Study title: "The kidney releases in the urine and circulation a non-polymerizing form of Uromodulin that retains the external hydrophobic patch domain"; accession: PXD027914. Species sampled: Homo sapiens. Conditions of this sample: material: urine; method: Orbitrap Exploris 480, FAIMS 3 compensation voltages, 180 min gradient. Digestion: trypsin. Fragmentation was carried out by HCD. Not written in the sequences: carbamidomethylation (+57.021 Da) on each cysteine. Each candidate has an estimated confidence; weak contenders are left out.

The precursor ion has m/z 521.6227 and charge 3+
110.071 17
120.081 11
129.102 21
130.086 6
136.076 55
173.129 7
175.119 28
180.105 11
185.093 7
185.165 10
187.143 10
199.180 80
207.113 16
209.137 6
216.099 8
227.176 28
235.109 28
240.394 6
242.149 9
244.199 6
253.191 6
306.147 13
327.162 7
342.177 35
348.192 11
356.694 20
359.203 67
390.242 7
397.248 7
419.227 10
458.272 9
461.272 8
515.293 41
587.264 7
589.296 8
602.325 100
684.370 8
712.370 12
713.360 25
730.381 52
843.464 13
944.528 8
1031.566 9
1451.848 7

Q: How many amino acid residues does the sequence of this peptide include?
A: Its length is 15 residues.

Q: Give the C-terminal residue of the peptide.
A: R (arginine).

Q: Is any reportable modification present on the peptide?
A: No modification to report.

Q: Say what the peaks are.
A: 175.119 is y1 +R; 359.203 is y3 +PS; 180.105 is y3++; 458.272 is y4 +V; 515.293 is y5 +G; 602.325 is y6 +S; 730.381 is y7 +Q; 843.464 is y8 +L; 944.528 is y9 +T; 227.176 is b2 +LI; 390.242 is b3 +Y; 461.272 is b4 +A; 342.177 is y3-NH3; 712.370 is y7-H2O; 713.360 is y7-NH3; 356.694 is y7-H2O++; 199.180 is a2; 185.093 is int. PS; 207.113 is int. YA-CO; 216.099 is int. QS; 235.109 is int. YA; 242.149 is int. LQ; 306.147 is int. YAA; 348.192 is int. IYA; 419.227 is int. IYAA; 136.076 is Imm-Y

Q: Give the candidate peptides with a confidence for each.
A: LIYAASTLQSGVPSR (0.99)

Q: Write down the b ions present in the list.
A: b2, b3 and b4.

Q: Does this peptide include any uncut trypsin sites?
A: There are none.

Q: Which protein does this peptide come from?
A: Immunoglobulin kappa variable 1D-8 (IGKV1D-8, A0A087WSZ0), residues 69 to 83 (not unique: other genes encoding it, 3).

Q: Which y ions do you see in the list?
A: y1, y3, y4, y5, y6, y7, y8 and y9.